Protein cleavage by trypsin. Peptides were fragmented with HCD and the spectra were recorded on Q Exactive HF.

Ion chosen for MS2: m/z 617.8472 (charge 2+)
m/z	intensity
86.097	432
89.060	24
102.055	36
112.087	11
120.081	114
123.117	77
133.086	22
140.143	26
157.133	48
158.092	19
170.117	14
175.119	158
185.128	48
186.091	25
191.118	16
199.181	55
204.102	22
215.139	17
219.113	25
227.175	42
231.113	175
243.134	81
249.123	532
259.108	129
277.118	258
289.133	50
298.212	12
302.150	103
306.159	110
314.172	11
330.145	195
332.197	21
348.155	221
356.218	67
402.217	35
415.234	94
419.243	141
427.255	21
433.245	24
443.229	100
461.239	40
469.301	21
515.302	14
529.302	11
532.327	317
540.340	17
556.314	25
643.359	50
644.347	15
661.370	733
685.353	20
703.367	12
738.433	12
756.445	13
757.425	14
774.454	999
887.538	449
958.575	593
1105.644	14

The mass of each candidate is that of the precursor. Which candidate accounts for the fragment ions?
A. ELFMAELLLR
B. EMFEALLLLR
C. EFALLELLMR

Option: C; peptide: EFALLELLMR. Counting the matched b and y ions gives 3 for A, 2 for B and 13 for C.

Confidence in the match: high
Fragment annotation:
* 175.12 = y1
* 306.16 = y2
* 419.24 = y3
* 532.33 = y4
* 661.37 = y5
* 774.45 = y6
* 887.54 = y7
* 958.58 = y8
* 1105.64 = y9
* 277.12 = b2
* 348.16 = b3
* 461.24 = b4
* 703.37 = b6
* 158.09 = y1-NH3
* 289.13 = y2-NH3
* 402.22 = y3-NH3
* 515.30 = y4-NH3
* 643.36 = y5-H2O
* 644.35 = y5-NH3
* 756.45 = y6-H2O
* 757.43 = y6-NH3
* 259.11 = b2-H2O
* 330.15 = b3-H2O
* 443.23 = b4-H2O
* 556.31 = b5-H2O
* 685.35 = b6-H2O
* 102.06 = a1
* 249.12 = a2
* 433.25 = a4
* 157.13 = int. AL-CO
* 185.13 = int. AL
* 191.12 = int. FA-CO
* 199.18 = int. LL-CO
* 215.14 = int. LE-CO
* 219.11 = int. FA
* 227.18 = int. LL
* 243.13 = int. LE
* 298.21 = int. ALL
* 332.20 = int. FAL
* 356.22 = int. LLE
* 427.26 = int. ALLE
* 469.30 = int. LLEL
* 86.10 = imm. L/I
* 112.09 = imm. R-NH3
* 120.08 = imm. F